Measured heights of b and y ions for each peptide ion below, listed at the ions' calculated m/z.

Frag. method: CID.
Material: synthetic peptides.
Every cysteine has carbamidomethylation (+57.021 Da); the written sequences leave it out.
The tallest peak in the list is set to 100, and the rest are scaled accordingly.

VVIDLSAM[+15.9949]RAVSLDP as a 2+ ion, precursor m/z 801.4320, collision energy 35
231.098|6.78 y2 / 312.228|0.31 b3 / 344.182|1.99 y3 / 379.214|0.35 y7²⁺ / 427.255|2.52 b4
431.214|16.05 y4 / 488.250|0.79 y9²⁺ / 501.276|0.84 b9²⁺ / 530.282|4.85 y5 / 536.795|11.61 b10²⁺
540.339|0.98 b5 / 586.329|46.44 b11²⁺ / 588.308|1.54 y11²⁺ / 601.319|2.36 y6 / 629.845|27.34 b12²⁺
645.822|2.48 y12²⁺ / 686.387|33.72 b13²⁺ / 698.408|2.50 b7 / 702.364|3.42 y13²⁺ / 743.900|100.00 b14²⁺
757.420|10.20 y7 / 845.444|0.89 b8 / 904.456|1.88 y8 / 975.493|0.84 y9 / 1001.545|3.43 b9
1062.525|1.22 y10 / 1072.582|12.62 b10 / 1171.650|85.01 b11 / 1175.609|1.38 y11 / 1258.682|8.66 b12
1290.636|0.62 y12 / 1371.766|49.49 b13 / 1486.793|9.74 b14

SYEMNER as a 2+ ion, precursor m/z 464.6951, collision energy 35
175.119|2.04 y1 / 251.103|37.87 b2 / 275.126|0.14 y4²⁺ / 304.162|2.12 y2 / 339.647|3.86 y5²⁺
380.145|14.09 b3 / 418.204|12.48 y3 / 421.179|2.95 y6²⁺ / 511.186|4.12 b4 / 549.245|32.84 y4
625.229|0.64 b5 / 678.288|100.00 y5 / 754.271|0.83 b6 / 841.351|0.25 y6

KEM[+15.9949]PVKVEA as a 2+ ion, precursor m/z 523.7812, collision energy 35
219.098|10.49 y2 / 258.145|5.01 b2 / 301.154|0.28 b5²⁺ / 318.166|12.63 y3 / 321.695|2.53 y6²⁺
365.202|2.58 b6²⁺ / 395.212|1.43 y7²⁺ / 405.180|43.36 b3 / 414.736|25.68 b7²⁺ / 446.261|26.05 y4
459.734|4.42 y8²⁺ / 479.257|100.00 b8²⁺ / 502.233|3.93 b4 / 545.329|1.66 y5 / 601.301|41.94 b5
642.382|46.92 y6 / 729.396|46.44 b6 / 789.417|27.12 y7 / 828.465|40.60 b7 / 918.460|36.91 y8
957.507|0.70 b8

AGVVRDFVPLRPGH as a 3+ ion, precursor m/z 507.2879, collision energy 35
156.077|2.01 y1 / 213.098|0.51 y2 / 228.134|0.65 b3 / 233.630|0.05 y4²⁺ / 242.156|0.15 b5²⁺
290.172|0.06 y5²⁺ / 310.151|3.46 y3 / 327.203|1.10 b4 / 338.698|94.53 y6²⁺ / 373.203|8.61 b7²⁺
388.232|2.82 y7²⁺ / 422.737|7.22 b8²⁺ / 461.767|2.95 y8²⁺ / 466.252|4.34 y4 / 471.264|2.09 b9²⁺
483.304|4.92 b5 / 519.280|0.39 y9²⁺ / 579.336|7.26 y5 / 597.331|0.83 y10²⁺ / 598.331|6.25 b6
605.856|8.65 b11²⁺ / 646.865|9.21 y11²⁺ / 654.383|0.41 b12²⁺ / 676.389|100.00 y6 / 682.893|5.99 b13²⁺
696.399|4.14 y12²⁺ / 724.910|3.67 y13²⁺ / 745.399|31.98 b7 / 775.457|1.25 y7 / 844.468|33.50 b8
922.526|0.03 y8 / 1054.604|0.08 b10 / 1210.705|0.03 b11

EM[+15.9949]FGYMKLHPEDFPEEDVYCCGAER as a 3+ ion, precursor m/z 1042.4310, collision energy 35
296.629|0.99 y5²⁺ / 375.199|1.70 y3 / 424.154|1.30 b3 / 432.220|1.37 y4 / 452.191|0.50 b7²⁺
458.176|1.45 y7²⁺ / 481.175|0.25 b4 / 565.224|1.00 y9²⁺ / 577.262|0.95 b9²⁺ / 592.251|5.55 y5
629.745|2.05 y10²⁺ / 644.238|2.31 b5 / 690.310|2.25 b11²⁺ / 694.266|2.04 y11²⁺ / 742.793|11.47 y12²⁺
747.823|8.84 b12²⁺ / 752.281|17.96 y6 / 775.279|3.81 b6 / 816.327|25.10 y13²⁺ / 821.357|6.49 b13²⁺
903.374|3.96 b7 / 915.345|26.20 y7 / 934.405|4.59 b15²⁺ / 938.362|2.59 y15²⁺ / 986.888|100.00 y16²⁺
1014.413|69.73 y8 / 1016.458|10.60 b8 / 1055.417|12.45 y17²⁺ / 1056.440|6.07 b17²⁺ / 1105.974|1.35 b18²⁺
1111.959|4.97 y18²⁺ / 1129.440|18.18 y9 / 1153.517|13.37 b9 / 1176.007|7.41 y19²⁺ / 1187.506|2.83 b19²⁺
1241.527|2.27 y20²⁺ / 1250.570|6.20 b10 / 1258.483|16.46 y10 / 1267.521|4.89 b20²⁺ / 1323.059|2.15 y21²⁺
1347.536|3.94 b21²⁺ / 1351.570|1.17 y22²⁺ / 1376.047|2.02 b22²⁺ / 1379.612|0.77 b11 / 1387.525|5.57 y11
1425.104|6.69 y23²⁺ / 1476.087|7.33 b24²⁺ / 1484.578|38.48 y12 / 1494.639|3.15 b12 / 1631.646|15.62 y13
1641.708|2.15 b13 / 1746.673|5.06 y14 / 1867.803|0.67 b15 / 1875.716|1.42 y15 / 1972.769|2.77 y16

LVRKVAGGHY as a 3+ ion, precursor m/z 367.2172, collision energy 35
182.081|21.17 y1 / 185.134|8.86 b3²⁺ / 213.160|3.01 b2 / 217.095|0.23 y4²⁺ / 249.182|2.56 b4²⁺
252.614|5.94 y5²⁺ / 298.716|51.46 b5²⁺ / 302.148|6.52 y6²⁺ / 319.140|2.70 y2 / 334.234|8.98 b6²⁺
362.745|0.33 b7²⁺ / 369.261|0.23 b3 / 376.162|1.86 y3 / 391.256|1.14 b8²⁺ / 433.183|22.22 y4
444.246|19.79 y8²⁺ / 459.785|100.00 b9²⁺ / 493.780|19.84 y9²⁺ / 497.356|21.00 b4 / 504.220|38.89 y5
596.424|4.09 b5 / 603.289|3.36 y6 / 667.461|0.20 b6 / 724.483|0.26 b7 / 731.383|0.19 y7
781.504|1.65 b8

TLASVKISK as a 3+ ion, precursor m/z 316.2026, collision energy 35
147.113|0.51 y1 / 174.118|0.22 y3²⁺ / 215.139|16.39 b2 / 234.145|0.38 y2 / 238.166|0.34 y4²⁺
286.176|0.44 b3 / 287.700|0.67 y5²⁺ / 300.689|0.32 b6²⁺ / 331.216|3.57 y6²⁺ / 347.229|1.18 y3
357.231|0.02 b7²⁺ / 366.734|100.00 y7²⁺ / 373.208|0.54 b4 / 400.747|0.24 b8²⁺ / 472.277|0.11 b5
475.324|0.58 y4 / 574.392|0.73 y5 / 600.372|0.06 b6 / 661.424|0.27 y6 / 713.456|0.02 b7
732.461|0.04 y7